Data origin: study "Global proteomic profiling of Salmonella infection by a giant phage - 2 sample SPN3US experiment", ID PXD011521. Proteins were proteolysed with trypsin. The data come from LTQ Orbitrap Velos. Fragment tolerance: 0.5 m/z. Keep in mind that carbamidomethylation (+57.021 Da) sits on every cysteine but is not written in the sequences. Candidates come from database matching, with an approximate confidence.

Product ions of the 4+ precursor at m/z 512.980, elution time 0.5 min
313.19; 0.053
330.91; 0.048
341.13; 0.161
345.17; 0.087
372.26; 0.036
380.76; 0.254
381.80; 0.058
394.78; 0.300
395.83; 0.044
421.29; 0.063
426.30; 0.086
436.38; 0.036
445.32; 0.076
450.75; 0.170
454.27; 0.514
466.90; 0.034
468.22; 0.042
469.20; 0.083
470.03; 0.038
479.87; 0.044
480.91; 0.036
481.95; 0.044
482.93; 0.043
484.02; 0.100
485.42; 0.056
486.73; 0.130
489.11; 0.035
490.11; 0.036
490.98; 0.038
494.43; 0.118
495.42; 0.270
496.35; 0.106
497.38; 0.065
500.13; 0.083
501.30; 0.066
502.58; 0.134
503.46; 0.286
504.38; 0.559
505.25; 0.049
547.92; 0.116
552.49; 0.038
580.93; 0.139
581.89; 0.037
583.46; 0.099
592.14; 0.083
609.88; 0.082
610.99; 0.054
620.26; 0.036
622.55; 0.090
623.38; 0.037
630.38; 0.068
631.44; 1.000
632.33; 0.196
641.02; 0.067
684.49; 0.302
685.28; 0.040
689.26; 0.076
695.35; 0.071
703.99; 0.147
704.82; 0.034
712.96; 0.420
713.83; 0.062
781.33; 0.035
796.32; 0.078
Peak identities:
mz,ion
495.42,y8^2
580.93,y10^2
631.44,y11^2
454.27,y12^3
592.14,b6
689.26,b7
Best hit: GM[Oxidation]GESNPVTGNTCDNVKPR (fairly high)
Modifications: oxidation on M2; Formula: C80H133N27O32S2; Theoretical neutral mass: 2047.9051 Da; Share of listed intensity explained: 26%; Cleavages seen: 5 of 18; Observed mass: 2047.891 Da